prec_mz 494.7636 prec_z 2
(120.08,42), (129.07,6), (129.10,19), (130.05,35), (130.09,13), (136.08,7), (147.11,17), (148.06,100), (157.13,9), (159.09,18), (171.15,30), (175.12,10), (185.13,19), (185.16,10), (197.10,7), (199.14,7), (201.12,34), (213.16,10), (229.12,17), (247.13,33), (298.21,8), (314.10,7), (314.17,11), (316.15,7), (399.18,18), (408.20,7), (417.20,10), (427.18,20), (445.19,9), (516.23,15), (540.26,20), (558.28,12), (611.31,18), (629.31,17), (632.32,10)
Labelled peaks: 148.06 -> y(1); 247.13 -> y(2); 445.19 -> b(4); 558.28 -> b(5); 629.31 -> b(6); 130.05 -> y(1)-H2O; 229.12 -> y(2)-H2O; 314.10 -> b(3)-H2O; 427.18 -> b(4)-H2O; 540.26 -> b(5)-H2O; 611.31 -> b(6)-H2O; 417.20 -> a(4); 157.13 -> int. LA-CO; 185.13 -> int. LA; 185.16 -> int. LV-CO; 213.16 -> int. LV; 316.15 -> int. SDL
What it could be:
1. ESDLLALVE	99%
Formula: C43H73N9O17 | Intensity explained: 56% | Bond coverage: 5 of 8 | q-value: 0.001 | Order not fixed by the main ion series: E1-L4

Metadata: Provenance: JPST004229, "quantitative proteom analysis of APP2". The sample derives from Arabidopsis thaliana. The sample was digested using trypsin. Acquired on Orbitrap Exploris 480 with HCD.